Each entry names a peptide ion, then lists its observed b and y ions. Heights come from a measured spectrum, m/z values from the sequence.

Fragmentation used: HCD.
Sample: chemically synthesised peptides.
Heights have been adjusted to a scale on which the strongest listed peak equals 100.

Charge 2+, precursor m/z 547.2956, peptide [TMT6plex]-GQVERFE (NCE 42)
148.060 19 y1
287.192 14 b1
295.129 30 y2
400.235 48 b5(2+)
415.250 100 b2
451.230 32 y3
514.319 72 b3
580.273 8 y4
643.361 55 b4
679.341 12 y5
807.400 22 y6

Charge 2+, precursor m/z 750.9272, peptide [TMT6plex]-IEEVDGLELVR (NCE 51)
175.119 100 y1
274.187 13 y2
343.254 40 b1
387.271 21 y3
472.297 51 b2
515.282 2 y9(2+)
516.314 3 y4
601.339 69 b3
629.398 2 y5
686.420 32 y6
700.408 14 b4
801.446 2 y7
815.435 43 b5
872.456 43 b6
900.515 1 y8
985.540 4 b7
1114.583 1 b8

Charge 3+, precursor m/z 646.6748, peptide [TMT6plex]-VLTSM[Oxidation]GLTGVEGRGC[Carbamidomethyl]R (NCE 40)
175.119 73 y1
274.640 4 y4(2+)
303.150 71 y5(2+)
329.239 100 b1
335.150 9 y2
367.672 6 y6(2+)
392.171 39 y3
417.206 7 y7(2+)
442.323 67 b2
445.717 60 y8(2+)
496.241 16 y9(2+)
543.370 54 b3
552.783 9 y10(2+)
581.293 34 y11(2+)
605.294 22 y5
630.402 54 b4
734.336 24 y6
777.438 10 b5
834.459 32 b6
882.453 5 b15(2+)
890.426 20 y8
991.474 15 y9
1104.558 4 y10
1105.612 4 b9
1161.579 6 y11

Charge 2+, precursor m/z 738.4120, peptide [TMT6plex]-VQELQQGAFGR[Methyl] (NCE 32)
189.135 42 y1
246.156 9 y2
329.239 100 b1
393.224 8 y3
457.297 37 b2
464.262 5 y4
521.283 18 y5
586.340 52 b3
649.342 12 y6
699.424 30 b4
777.400 14 y7
827.482 22 b5
890.484 18 y8
955.541 9 b6
1012.562 7 b7
1019.527 11 y9
1083.600 13 b8
1147.585 29 y10
1230.668 5 b9
1287.689 8 b10

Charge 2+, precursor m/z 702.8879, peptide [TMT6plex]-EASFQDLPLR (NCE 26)
175.119 11 y1
359.213 10 b1
385.256 9 y3
430.250 5 b2
498.340 100 y4
517.282 4 b3
613.367 1 y5
664.350 3 b4
741.425 1 y6
792.409 3 b5
888.494 2 y7
907.436 94 b6
975.526 5 y8
1020.520 19 b7
1046.563 9 y9
1117.573 1 b8
1230.657 5 b9